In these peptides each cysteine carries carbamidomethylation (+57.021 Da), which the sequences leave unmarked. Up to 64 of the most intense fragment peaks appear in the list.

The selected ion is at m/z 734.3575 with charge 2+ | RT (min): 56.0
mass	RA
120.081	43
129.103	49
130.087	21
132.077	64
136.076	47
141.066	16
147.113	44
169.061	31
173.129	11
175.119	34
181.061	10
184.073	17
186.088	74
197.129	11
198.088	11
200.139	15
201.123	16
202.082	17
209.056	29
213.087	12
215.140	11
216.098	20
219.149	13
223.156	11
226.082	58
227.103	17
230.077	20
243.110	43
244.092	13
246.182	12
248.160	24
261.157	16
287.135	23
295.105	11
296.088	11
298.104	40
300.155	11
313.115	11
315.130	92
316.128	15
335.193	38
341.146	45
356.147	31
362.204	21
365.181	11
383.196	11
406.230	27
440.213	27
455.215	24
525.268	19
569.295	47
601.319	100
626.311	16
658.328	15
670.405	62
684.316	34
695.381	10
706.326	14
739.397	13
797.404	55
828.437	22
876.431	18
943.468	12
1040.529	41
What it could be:
1. NQSNNILDYASTK [99%]
PTMs: none
Matched intensity: 28%
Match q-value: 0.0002
Protein match: ABC transporter. substrate-binding protein (PMI2947, B4EZP9)
Taxon: Proteus mirabilis
Residues whose order the peaks leave open: N1-Q2, S3-I6
Explained peaks:
226.082	b2-NH3
797.404	y7
129.103	y1-H2O
136.076	immonium Y
569.295	y5
147.113	y1
243.110	b2
335.193	y3
684.316	y6
406.230	y4
248.160	y2
130.087	y1-NH3
313.115	b3-NH3

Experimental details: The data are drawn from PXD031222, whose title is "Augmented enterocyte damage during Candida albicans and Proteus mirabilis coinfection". The study's record names Candida albicans and Proteus mirabilis HI4320. Sample details: strain: HI4320; medium: KBM cell culture medium; treatment: none (unconditioned medium); time: 5 h. Digestion of the proteins employed trypsin. Spectra were acquired on Q Exactive HF.